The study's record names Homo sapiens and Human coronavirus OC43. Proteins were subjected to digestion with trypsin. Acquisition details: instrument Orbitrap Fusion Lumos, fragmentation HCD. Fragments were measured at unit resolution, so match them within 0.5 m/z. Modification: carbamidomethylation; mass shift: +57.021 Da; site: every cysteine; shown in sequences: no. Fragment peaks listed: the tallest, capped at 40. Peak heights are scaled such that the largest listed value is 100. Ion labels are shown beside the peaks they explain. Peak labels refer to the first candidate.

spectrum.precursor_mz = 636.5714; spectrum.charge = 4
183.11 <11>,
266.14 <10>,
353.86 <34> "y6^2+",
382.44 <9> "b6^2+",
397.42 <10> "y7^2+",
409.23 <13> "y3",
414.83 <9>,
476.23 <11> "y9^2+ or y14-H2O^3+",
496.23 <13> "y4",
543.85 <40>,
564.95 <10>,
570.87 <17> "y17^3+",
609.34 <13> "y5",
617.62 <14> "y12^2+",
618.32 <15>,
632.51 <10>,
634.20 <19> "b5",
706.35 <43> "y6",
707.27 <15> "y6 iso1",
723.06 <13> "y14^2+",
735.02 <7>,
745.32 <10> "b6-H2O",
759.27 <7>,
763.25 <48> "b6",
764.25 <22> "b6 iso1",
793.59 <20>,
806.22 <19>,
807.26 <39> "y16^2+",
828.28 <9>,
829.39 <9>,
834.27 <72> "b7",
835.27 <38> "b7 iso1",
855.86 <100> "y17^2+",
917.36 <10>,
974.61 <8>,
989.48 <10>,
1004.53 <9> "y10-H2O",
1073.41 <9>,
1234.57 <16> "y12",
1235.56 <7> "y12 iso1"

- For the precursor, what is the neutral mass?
  2542.256 Da, calculated as (m/z − 1.00728) × 4.

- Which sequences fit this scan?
  RDFTNEAPPAPLPDASASPLSPHR (prob. 0.99)

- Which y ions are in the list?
  y3, y4, y5, y6, y7, y12, y14, y16 and y17.